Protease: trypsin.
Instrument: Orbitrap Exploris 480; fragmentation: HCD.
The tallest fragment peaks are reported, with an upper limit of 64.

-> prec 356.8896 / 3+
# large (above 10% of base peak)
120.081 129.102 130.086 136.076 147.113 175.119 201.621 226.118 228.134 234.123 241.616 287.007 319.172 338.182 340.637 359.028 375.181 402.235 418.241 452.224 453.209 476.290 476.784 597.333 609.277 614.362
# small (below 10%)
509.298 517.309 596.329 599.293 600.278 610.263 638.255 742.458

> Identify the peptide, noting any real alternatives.
#1 VQVKPVVGSR - 0.99

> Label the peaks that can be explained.
614.362 -> y6, 175.119 -> y1, 418.241 -> y4, 319.172 -> y3, 228.134 -> b2, 476.784 -> y9-17^2, 476.290 -> y9-18^2, 597.333 -> y6-17, 742.458 -> y7, 517.309 -> y5

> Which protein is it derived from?
DNA helicase B (HELB, Q8NG08), residues 91 to 100.

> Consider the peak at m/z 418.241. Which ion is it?
m/z 418.241: y4, the last 4 residues (VGSR), charge 1+.

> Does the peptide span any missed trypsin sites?
It has none.